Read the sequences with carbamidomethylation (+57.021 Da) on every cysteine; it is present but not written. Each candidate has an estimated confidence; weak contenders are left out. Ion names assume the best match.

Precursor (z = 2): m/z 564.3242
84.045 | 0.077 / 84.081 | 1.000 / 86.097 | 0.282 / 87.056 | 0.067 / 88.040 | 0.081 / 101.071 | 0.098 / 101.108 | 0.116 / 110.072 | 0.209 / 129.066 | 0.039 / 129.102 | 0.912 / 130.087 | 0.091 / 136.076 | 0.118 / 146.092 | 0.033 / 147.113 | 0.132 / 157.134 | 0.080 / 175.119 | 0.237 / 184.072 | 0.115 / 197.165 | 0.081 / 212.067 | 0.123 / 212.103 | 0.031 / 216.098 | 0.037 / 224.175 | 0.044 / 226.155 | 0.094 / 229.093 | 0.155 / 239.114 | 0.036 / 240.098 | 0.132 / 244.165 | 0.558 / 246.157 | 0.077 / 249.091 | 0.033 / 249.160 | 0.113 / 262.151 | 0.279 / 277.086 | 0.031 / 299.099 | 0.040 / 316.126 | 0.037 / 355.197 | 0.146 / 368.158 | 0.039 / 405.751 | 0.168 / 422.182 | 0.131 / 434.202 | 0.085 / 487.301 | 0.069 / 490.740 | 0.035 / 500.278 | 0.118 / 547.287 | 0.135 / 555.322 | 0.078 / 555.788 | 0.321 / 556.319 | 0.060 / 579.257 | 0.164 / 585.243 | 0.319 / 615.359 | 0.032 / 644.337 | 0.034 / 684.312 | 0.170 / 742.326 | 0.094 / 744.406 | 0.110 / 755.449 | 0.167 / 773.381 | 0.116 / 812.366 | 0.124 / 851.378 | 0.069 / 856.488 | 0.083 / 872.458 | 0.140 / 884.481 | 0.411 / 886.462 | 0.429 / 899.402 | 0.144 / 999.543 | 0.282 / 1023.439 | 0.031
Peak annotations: y1 147.113 | y2 244.165 | y5 644.337 | y6 773.381 | y7 886.462 | y8 999.543 | y8^2 500.278 | b6 755.449 | b7 884.481 | y1-18 129.102 | y1-17 130.087 | y2-18 226.155 | y3-18 355.197 | b2-18 224.175 | a1 101.108 | a7 856.488 | precursor-18^2 555.322 | Imm-E-18 84.045 | Imm-K-17 84.081 | Imm-L/I 86.097 | Imm-D 88.040
Candidates: {"KLIERDEPK": "99%"}
PTMs: none
Molecular formula: C49H86N14O16
Explained intensity: 53%
Backbone bonds with an ion: 7 of 8
Species: Mus musculus
Observed mass: 1126.634 Da
Stretches of unproven order: R5-D6

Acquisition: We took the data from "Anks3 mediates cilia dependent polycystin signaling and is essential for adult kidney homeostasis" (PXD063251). Organism of origin: Mus musculus. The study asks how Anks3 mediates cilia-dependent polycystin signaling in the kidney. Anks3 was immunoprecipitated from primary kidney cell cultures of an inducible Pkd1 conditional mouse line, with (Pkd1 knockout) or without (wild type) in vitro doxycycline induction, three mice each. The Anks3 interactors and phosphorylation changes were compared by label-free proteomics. Sample details: strain: Pkd1 flox/flox; Pax8rtTA; TetOCre; material: primary kidney cell culture; extract: anti-Anks3 immunoprecipitate, 75 kDa gel band. enzyme=trypsin. Tandem mass spectra were obtained on Q Exactive Plus.